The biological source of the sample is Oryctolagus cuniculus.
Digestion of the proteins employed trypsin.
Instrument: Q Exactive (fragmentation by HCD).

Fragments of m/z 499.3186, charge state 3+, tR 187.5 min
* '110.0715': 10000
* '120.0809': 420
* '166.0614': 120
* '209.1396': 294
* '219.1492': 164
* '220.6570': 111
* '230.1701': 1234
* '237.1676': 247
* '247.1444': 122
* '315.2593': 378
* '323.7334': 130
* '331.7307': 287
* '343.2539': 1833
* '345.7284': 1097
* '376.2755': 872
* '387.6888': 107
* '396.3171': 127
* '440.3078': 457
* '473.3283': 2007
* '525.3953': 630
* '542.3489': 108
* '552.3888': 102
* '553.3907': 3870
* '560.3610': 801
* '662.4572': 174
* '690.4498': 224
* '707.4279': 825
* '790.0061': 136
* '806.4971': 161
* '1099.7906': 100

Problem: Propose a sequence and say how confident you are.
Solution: (tmt)-IPLHVFSPK(tmt)
Probability correct: 0.99

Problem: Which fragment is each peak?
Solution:
110.0715,immonium H
120.0809,immonium F
219.1492,VF-CO internal
230.1701,cleaved tag
237.1676,y2 2+
247.1444,VF internal
315.2593,a1
343.2539,b1
345.7284,b4 2+
376.2755,y1
440.3078,b2
473.3283,y2
525.3953,a3
542.3489,y3-H2O
553.3907,b3
560.3610,y3
662.4572,a4
690.4498,b4
707.4279,y4
806.4971,y5

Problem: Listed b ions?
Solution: b1, b2, b3 and b4.

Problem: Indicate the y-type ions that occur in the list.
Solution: y1, y2, y3, y4 and y5.

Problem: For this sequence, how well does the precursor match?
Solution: Using the theoretical m/z of 499.3182, one obtains an error of +0.8 ppm.

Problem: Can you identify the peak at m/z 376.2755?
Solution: m/z 376.2755 is labelled y1, which refers to the last residue (K), charge 1+.